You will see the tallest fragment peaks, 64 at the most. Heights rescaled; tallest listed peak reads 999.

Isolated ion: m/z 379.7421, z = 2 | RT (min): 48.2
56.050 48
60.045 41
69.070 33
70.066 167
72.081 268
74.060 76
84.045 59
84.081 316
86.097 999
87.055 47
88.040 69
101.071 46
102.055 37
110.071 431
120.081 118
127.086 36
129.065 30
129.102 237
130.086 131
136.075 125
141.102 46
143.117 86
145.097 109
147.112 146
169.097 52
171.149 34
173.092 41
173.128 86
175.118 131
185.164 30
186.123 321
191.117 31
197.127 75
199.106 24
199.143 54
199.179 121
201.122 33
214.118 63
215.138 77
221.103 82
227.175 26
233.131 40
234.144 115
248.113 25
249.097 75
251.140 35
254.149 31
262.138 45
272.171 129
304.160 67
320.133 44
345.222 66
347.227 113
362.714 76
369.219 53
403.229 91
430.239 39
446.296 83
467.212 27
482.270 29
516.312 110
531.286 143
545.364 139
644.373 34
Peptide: NVVVLSK
Est. probability: 0.99
Modified residues: none; Elemental formula: C34H63N9O10; Matched intensity: 47%; Bonds covered: 5 of 6; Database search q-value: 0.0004; Organism: Saccharomyces cerevisiae; Order taken from the database: N1-V2
Peaks accounted for: 60.045 Imm-S, 72.081 Imm-V, 84.081 Imm-K-NH3, 86.097 Imm-L/I, 87.055 a1, 129.102 y1-H2O, 130.086 y1-NH3, 147.112 y1, 186.123 a2, 214.118 b2, 215.138 y4-NH3++, 234.144 y2, 347.227 y3, 446.296 y4, 545.364 y5

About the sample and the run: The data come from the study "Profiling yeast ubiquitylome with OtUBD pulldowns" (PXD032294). Sample: Saccharomyces cerevisiae. The sample: material: whole cell lysate, affinity pulldown eluate; medium: YPD; time: mid-exponential phase. Enzymatic digestion was performed using trypsin. Spectra from Q Exactive.